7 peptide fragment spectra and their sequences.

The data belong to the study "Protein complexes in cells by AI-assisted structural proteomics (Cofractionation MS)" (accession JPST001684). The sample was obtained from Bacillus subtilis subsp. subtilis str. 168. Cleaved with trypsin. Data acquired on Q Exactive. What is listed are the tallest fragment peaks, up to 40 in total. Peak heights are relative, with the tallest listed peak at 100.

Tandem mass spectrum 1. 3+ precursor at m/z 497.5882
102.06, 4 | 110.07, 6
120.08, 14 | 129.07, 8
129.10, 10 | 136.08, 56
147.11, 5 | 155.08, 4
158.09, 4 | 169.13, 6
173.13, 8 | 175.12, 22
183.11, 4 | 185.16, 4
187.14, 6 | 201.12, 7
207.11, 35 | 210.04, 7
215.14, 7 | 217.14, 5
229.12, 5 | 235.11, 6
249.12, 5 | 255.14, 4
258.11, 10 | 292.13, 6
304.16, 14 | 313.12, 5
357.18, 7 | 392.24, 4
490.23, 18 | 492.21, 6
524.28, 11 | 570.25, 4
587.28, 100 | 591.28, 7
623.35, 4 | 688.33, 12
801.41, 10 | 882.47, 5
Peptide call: AYGAEVVLTPGEER
How sure: 0.99
Identified fragments: 102.06: immonium E | 129.07: int. GA | 136.08: immonium Y | 155.08: int. PG | 158.09: y1-NH3 | 175.12: y1 | 187.14: int. LT-CO | 201.12: int. EV-CO | 207.11: a2 | 215.14: int. LT | 229.12: int. EV | 235.11: b2 | 258.11: int. GAE | 292.13: b3 | 304.16: y2 | 357.18: int. GAEV | 490.23: y4 | 492.21: b5 | 570.25: y5-NH3 | 587.28: y5 | 591.28: b6 | 688.33: y6 | 801.41: y7 | 882.47: y8-H2O

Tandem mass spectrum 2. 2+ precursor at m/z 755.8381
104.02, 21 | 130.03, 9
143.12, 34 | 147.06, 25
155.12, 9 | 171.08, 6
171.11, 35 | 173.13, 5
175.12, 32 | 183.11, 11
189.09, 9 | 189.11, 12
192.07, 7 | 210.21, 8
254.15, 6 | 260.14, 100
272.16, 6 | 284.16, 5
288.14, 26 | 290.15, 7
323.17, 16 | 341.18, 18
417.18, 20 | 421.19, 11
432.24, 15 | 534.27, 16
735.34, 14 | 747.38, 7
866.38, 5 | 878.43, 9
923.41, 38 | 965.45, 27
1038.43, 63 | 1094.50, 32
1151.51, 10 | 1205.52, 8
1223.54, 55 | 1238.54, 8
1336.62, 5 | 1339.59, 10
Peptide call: C[+71.0371]LEESMNVIMDR
How sure: 0.90
Identified fragments: 147.06: a1 | 175.12: y1 | 260.14: a2 | 288.14: b2 | 290.15: y2 | 417.18: b3 | 421.19: y3 | 534.27: y4 | 747.38: y6 | 965.45: y8 | 1094.50: y9 | 1205.52: y10-H2O | 1223.54: y10 | 1336.62: y11

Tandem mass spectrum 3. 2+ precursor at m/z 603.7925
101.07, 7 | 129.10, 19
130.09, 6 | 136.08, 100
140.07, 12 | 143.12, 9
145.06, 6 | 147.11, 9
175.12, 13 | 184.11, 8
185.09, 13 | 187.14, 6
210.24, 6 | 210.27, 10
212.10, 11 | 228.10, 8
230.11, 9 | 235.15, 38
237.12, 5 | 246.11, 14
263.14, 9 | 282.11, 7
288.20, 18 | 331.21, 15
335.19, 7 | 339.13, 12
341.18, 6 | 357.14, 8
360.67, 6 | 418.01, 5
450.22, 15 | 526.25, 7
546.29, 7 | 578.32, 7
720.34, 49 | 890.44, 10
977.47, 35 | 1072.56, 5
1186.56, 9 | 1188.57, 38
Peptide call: QTSGIC[+71.0371]EELR
How sure: 0.90
Identified fragments: 101.07: a1 | 175.12: y1 | 212.10: b2-H2O | 228.10: int. TSG-H2O | 230.11: b2 | 246.11: int. TSG | 288.20: y2 | 357.14: b4-NH3 | 360.67: y5²⁺ | 546.29: y4 | 720.34: y5 | 890.44: y7 | 977.47: y8

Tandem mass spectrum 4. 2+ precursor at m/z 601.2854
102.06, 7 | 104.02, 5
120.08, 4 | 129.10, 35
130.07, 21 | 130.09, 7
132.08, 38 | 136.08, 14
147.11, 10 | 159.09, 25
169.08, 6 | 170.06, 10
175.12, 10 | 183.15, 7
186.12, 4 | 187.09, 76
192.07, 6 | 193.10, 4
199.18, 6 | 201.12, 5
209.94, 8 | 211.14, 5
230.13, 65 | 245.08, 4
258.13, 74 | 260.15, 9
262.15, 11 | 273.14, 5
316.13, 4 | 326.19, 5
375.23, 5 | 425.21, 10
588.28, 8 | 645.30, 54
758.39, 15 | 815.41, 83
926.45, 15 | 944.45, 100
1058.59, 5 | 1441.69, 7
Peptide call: AWEGLGYYSR
How sure: 0.99
Identified fragments: 102.06: immonium E | 136.08: immonium Y | 159.09: immonium W | 175.12: y1 | 230.13: a2 | 258.13: b2 | 316.13: int. WE | 425.21: y3 | 588.28: y4 | 645.30: y5 | 758.39: y6 | 815.41: y7 | 926.45: y8-H2O | 944.45: y8

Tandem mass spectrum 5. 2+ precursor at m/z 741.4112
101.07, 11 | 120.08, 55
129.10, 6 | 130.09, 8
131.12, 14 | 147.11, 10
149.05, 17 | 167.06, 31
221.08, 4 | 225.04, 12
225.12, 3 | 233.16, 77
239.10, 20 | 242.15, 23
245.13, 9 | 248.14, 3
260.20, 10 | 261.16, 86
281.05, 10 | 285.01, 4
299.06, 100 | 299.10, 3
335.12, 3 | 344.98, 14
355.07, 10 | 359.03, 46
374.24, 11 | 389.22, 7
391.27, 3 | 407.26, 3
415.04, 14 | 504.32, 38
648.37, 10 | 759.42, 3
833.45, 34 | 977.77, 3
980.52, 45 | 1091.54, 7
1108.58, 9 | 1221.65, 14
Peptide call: GYWVFTILQLNK
How sure: 0.90
Identified fragments: 101.07: immonium Q | 120.08: immonium F | 129.10: y1-H2O | 130.09: y1-NH3 | 147.11: y1 | 261.16: y2 | 374.24: y3 | 980.52: b8 | 1091.54: b9-NH3 | 1108.58: b9 | 1221.65: b10

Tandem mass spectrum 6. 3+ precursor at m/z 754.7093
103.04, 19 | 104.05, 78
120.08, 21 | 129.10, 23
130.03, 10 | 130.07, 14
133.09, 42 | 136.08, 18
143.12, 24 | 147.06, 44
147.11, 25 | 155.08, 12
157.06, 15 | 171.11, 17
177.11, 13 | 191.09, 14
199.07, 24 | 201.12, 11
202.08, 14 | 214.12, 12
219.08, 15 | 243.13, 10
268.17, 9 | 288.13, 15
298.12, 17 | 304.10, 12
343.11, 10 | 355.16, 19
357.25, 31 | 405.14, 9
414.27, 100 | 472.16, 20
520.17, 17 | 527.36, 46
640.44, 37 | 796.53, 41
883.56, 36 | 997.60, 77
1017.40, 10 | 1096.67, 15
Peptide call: EWC[+71.0371]ETDISMVNSGVILGPLK
How sure: 0.90
Identified fragments: 104.05: immonium M | 129.10: y1-H2O | 143.12: int. LG-CO | 147.11: y1 | 155.08: int. GP | 171.11: int. LG | 191.09: int. SM-CO | 201.12: int. IS | 202.08: int. NS | 214.12: int. VN | 219.08: int. SM | 268.17: int. LGP | 288.13: a2 | 298.12: b2-H2O | 304.10: int. C[+71.0371]E | 357.25: y3 | 405.14: int. C[+71.0371]ET | 414.27: y4 | 472.16: b3-H2O | 520.17: int. C[+71.0371]ETD | 527.36: y5 | 640.44: y6 | 796.53: y8 | 883.56: y9 | 997.60: y10 | 1017.40: b8-H2O | 1096.67: y11

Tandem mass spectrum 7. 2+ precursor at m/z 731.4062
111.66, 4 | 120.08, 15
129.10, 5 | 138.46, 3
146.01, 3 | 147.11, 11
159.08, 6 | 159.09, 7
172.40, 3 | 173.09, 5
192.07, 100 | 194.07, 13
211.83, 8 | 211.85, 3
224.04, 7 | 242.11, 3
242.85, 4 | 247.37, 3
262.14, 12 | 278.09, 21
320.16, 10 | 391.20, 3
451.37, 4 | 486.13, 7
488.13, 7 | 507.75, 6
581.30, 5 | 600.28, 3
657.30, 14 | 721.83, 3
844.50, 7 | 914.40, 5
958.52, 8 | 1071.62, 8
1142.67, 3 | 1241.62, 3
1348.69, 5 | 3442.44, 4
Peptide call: TAFALNIAQNVATK
How sure: 0.90
Identified fragments: 120.08: immonium F | 129.10: y1-H2O | 147.11: y1 | 173.09: b2 | 320.16: b3 | 391.20: b4 | 844.50: y8 | 958.52: y9 | 1071.62: y10 | 1142.67: y11